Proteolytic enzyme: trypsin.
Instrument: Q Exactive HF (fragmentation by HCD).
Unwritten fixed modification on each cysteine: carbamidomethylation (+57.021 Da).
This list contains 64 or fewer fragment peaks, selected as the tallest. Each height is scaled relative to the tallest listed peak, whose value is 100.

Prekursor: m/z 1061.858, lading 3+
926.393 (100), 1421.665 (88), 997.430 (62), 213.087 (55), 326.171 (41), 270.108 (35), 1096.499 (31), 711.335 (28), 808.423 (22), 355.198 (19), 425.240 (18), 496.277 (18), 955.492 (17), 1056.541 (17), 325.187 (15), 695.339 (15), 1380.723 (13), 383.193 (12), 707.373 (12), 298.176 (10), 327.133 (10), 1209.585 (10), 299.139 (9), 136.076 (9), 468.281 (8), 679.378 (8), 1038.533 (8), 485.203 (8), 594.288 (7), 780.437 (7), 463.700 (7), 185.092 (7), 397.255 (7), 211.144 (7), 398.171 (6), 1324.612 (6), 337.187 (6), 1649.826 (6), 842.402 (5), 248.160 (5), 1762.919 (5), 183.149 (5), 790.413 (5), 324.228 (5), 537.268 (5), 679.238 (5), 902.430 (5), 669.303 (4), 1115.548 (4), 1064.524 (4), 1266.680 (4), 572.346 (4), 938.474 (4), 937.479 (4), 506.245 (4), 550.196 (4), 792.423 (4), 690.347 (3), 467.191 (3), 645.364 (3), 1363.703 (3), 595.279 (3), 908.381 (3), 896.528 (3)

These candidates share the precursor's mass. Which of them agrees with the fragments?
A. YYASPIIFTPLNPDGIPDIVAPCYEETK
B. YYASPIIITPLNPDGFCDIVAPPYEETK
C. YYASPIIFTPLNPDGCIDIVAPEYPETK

Selected: A, YYASPIIFTPLNPDGIPDIVAPCYEETK.

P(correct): 99%
Identified fragments: 136.08 (Y immonium) | 183.15 (int PI-CO) | 185.09 (int SP) | 211.14 (int PI) | 213.09 (int PD) | 248.16 (y2) | 270.11 (int PDG) | 298.18 (int SPI) | 299.14 (a2) | 324.23 (int PII) | 325.19 (int PLN) | 326.17 (int IPD) | 327.13 (b2) | 383.19 (int PDGI) | 398.17 (b3) | 425.24 (int PDIV) | 463.70 (y7++) | 467.19 (b4-H2O) | 485.20 (b4) | 496.28 (int PDIVA) | 506.25 (y4) | 537.27 (int PLNPD) | 550.20 (int PCYE) | 572.35 (int PIIFT) | 594.29 (int PLNPDG) | 669.30 (y5) | 679.24 (int PCYEE) | 695.34 (b6) | 711.34 (y12++) | 790.41 (b7-H2O) | 808.42 (b7) | 902.43 (y16++) | 908.38 (y7-H2O) | 926.39 (y7) | 937.48 (b8-H2O) | 955.49 (b8) | 997.43 (y8) | 1038.53 (b9-H2O) | 1056.54 (b9) | 1064.52 (y19++) | 1096.50 (y9) | 1209.59 (y10) | 1266.68 (b11) | 1324.61 (y11) | 1363.70 (b12-NH3) | 1380.72 (b12) | 1421.67 (y12) | 1649.83 (b15) | 1762.92 (b16)